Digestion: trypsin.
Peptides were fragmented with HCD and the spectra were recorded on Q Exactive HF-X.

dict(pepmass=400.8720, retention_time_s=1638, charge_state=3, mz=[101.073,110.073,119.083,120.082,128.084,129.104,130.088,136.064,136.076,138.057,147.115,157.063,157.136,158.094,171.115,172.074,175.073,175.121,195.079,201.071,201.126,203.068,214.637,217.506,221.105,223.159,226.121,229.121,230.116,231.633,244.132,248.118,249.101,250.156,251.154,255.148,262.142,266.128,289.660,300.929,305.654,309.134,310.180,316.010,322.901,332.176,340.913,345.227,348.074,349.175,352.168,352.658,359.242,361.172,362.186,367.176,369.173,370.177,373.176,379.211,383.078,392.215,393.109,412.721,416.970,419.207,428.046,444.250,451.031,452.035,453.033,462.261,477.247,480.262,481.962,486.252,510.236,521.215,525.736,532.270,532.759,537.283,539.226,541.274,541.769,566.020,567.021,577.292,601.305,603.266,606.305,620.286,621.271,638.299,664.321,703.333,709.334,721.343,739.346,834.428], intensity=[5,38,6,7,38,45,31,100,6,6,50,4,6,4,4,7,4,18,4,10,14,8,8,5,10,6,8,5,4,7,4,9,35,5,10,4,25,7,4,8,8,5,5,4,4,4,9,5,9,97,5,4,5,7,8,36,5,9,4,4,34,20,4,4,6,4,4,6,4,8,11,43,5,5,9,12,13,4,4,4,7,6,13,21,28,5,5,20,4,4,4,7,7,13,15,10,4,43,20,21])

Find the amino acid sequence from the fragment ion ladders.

From precursor m/z 400.8720 and charge 3+, the neutral mass comes to 1199.594 Da.

y ladder, starting at 19.018 for water plus a proton, read from the C-terminus:
y1 147.115: +128.097 = K
y2 262.142: +115.027 = D
y3 349.175: +87.033 = S
y4 462.261: +113.086 = L/I
y5 577.292: +115.031 = D
y6 664.321: +87.029 = S
y7 721.343: +57.022 = G
y8 834.428: +113.085 = L/I
From the last y ion to the intact peptide (MH+): 366.17 = a gap, not read here

The b-ion series, read from the N-terminus, with a start of 1.007 (one proton):
b2 230.116: +229.109 = tentatively Q + T, order unknown
b3 367.176: +137.060 = H
b4 480.262: +113.086 = L/I
b5 537.283: +57.021 = G
b7 739.346: +202.063 = tentatively A + M, or C + V, or D + S, order unknown

So far the sequence reads [gap 229.109]HLGSDLSDK, with masses in place of the unread parts. Read L as L or I.

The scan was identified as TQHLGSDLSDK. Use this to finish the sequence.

229.109: TQ, 229.106 by calculation
The peptide's calculated mass is 1199.578 Da.

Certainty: 99%
Peak labels: y3 at 349.18 | y1 at 147.12 | y1-H2O at 129.10 | y7 at 721.34 | y4 at 462.26 | imm H at 110.07 | b3 at 367.18 | y1-NH3 at 130.09 | y10-NH3++ at 541.77 | y2 at 262.14 | y10-H2O++ at 541.27 | y8 at 834.43 | b7 at 739.35 | y5 at 577.29 | y6 at 664.32 | LS internal at 201.13 | y9++ at 486.25 | HL internal at 251.15 | y7-H2O at 703.33 | b7++ at 370.18 | SD internal at 203.07 | y7++ at 361.17 | y4++ at 231.63 | QH internal at 266.13 | HL-CO internal at 223.16 | b5 at 537.28 | y4-H2O at 444.25 | b4 at 480.26 | y7-H2O++ at 352.17 | imm Q at 101.07 | DL internal at 229.12 | y9-H2O++ at 477.25 | LG internal at 171.12 | b2 at 230.12 | LGSD internal at 373.18 | b6-H2O at 606.31 | SD-CO internal at 175.07 | QHL internal at 379.21 | y7-NH3++ at 352.66 | y2-H2O at 244.13